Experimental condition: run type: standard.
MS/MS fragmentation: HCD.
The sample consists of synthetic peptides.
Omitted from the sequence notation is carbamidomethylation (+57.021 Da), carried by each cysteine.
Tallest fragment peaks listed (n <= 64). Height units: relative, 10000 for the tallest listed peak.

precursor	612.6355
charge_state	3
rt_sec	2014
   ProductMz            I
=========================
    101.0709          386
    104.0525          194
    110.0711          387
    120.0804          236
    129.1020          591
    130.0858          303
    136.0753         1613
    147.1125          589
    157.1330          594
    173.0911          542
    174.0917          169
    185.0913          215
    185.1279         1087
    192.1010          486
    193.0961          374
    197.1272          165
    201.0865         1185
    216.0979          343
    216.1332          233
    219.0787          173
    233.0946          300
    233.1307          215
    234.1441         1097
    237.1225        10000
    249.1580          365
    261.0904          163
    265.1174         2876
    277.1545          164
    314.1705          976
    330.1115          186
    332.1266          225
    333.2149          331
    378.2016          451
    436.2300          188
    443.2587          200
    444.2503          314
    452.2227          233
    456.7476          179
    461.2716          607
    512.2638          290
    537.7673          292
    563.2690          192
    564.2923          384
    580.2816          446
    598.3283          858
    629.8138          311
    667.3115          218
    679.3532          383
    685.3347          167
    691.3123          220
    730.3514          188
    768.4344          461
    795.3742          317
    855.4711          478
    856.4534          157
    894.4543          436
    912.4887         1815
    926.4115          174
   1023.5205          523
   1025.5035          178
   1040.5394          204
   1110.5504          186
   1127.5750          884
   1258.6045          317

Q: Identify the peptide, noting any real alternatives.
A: TYLAEMSQGSGLHQVSK [almost certain]

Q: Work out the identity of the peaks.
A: Imm-Q = 101.0709; Imm-M = 104.0525; Imm-H = 110.0711; y1-H2O = 129.1020; y1-NH3 = 130.0858; Imm-Y = 136.0753; y1 = 147.1125; LA-CO internal = 157.1330; AE-CO internal = 173.0911; LA internal = 185.1279; AE internal = 201.0865; SQ internal = 216.0979; y2-H2O = 216.1332; MS internal = 219.0787; EM-CO internal = 233.0946; y2 = 234.1441; a2 = 237.1225; YL-CO internal = 249.1580; EM internal = 261.0904; b2 = 265.1174; YL internal = 277.1545; LAE internal = 314.1705; AEM internal = 332.1266; y3 = 333.2149; b3 = 378.2016; GLHQ internal = 436.2300; y4-H2O = 443.2587; HQVS internal = 452.2227; y9 2+ = 456.7476; y4 = 461.2716; y10-NH3 2+ = 512.2638; y11 2+ = 564.2923; y5 = 598.3283; y12 2+ = 629.8138; y13-H2O 2+ = 685.3347; b6-H2O = 691.3123; y7 = 768.4344; y8 = 855.4711; y9 = 912.4887; y10-NH3 = 1023.5205; y10 = 1040.5394; y11-NH3 = 1110.5504; y11 = 1127.5750

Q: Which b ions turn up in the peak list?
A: b2 and b3.

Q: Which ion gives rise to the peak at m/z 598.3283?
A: mz=598.3283; ion=y5; description=the last 5 residues (HQVSK), charge 1+